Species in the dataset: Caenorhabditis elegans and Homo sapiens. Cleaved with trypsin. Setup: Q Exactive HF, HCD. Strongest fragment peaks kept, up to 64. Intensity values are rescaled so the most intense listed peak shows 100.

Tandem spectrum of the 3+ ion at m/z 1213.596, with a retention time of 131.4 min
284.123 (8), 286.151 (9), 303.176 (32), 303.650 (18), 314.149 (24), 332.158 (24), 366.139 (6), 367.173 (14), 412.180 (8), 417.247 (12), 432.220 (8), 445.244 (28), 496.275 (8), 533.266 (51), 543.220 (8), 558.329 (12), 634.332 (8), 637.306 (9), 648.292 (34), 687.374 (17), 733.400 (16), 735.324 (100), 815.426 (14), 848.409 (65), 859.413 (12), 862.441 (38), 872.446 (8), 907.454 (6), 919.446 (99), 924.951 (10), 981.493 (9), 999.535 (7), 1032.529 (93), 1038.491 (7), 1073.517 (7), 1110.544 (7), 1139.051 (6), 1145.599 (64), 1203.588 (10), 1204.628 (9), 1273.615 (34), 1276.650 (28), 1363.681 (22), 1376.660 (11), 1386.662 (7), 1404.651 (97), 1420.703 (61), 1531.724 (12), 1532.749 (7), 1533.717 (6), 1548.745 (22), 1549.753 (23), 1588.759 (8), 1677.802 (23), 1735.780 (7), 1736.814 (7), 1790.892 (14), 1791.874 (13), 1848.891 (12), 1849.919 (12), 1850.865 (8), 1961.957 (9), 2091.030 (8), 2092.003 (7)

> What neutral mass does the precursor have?
Computed: 3637.766 Da. Method: (m/z − 1.00728) × 3.

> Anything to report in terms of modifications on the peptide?
None to report.

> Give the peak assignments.
- y2 +QR, 303.176
- y3 +E, 432.220
- y4 +T, 533.266
- y5 +D, 648.292
- y6 +S, 735.324
- y7 +L, 848.409
- y8 +A, 919.446
- y9 +L, 1032.529
- y10 +I, 1145.599
- y11 +M, 1276.650
- y12 +S, 1363.681
- y13 +G, 1420.703
- y14 +Q, 1548.745
- y15 +E, 1677.802
- y16 +L, 1790.892
- b4, 367.173
- b7 +PGL, 634.332
- b8 +V, 733.400
- b9 +E, 862.441
- b14, 1273.615
- b14++, 637.306
- b15 +M, 1404.651
- b17 +PS, 1588.759
- b18 +F, 1735.780
- b19 +L, 1848.891
- b19++, 924.951
- b20 +L, 1961.957
- b20++, 981.493
- b21 +E, 2091.030
- y2-NH3, 286.151
- y14-NH3, 1531.724
- b15-H2O, 1386.662
- b18-H2O++, 859.413
- a15, 1376.660
- int PAD, 284.123
- int PSF-H2O, 314.149
- int PSF, 332.158
- int PADGA, 412.180
- int PSFL, 445.244
- int PGLVE, 496.275
- int PADGAM, 543.220
- int PSFLL, 558.329
- int PSFLLE, 687.374
- y14 13C, 1549.753

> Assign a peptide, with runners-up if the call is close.
SAAHPGLVEPADGAMPSFLLEQGSMILALSDTEQR
P(correct): 0.99